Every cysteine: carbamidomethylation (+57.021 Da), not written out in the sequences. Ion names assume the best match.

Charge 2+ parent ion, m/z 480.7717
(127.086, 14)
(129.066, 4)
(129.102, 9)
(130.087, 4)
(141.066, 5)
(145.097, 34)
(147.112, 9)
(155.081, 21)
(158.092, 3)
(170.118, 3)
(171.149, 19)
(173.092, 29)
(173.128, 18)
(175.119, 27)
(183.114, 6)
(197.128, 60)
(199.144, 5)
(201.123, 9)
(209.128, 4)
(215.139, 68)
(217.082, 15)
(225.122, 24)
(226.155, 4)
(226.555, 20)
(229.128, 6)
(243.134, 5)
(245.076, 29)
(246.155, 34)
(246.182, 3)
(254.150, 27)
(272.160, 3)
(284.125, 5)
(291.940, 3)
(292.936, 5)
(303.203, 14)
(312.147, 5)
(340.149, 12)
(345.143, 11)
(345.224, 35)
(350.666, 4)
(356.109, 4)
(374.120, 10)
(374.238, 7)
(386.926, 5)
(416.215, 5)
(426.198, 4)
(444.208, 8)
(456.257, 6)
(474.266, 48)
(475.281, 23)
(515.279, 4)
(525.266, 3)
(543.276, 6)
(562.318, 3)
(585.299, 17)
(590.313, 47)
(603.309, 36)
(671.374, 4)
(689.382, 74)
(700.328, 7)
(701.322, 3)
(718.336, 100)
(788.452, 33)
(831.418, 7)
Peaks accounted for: 129.10 y1-H2O, 130.09 y1-NH3, 145.10 a2, 147.11 y1, 155.08 b2-H2O, 173.09 b2, 246.18 y2, 254.15 b3-H2O, 272.16 b3, 303.20 y3, 345.14 internal-DTAG, 374.24 y4, 475.28 y5, 590.31 y6, 671.37 y7-H2O, 689.38 y7, 788.45 y8
Peptide call: ATVVDTAGVK
ID confidence: 99%
Other possibilities: none found
Chemical formula: C41H73N11O15 | Theoretical neutral mass: 959.5288 Da | Precursor mass error: +0.1 ppm | Explained intensity: 33% | Cleavages seen: 8 of 9 | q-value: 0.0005 | Peptide ends: one end was not made by the enzyme | Residues whose order the peaks leave open: A1-T2

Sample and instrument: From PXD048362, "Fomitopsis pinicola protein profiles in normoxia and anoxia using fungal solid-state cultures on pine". Species of origin: Fomitopsis pinicola. Cleaved with trypsin. Which instrument? Orbitrap Exploris 480.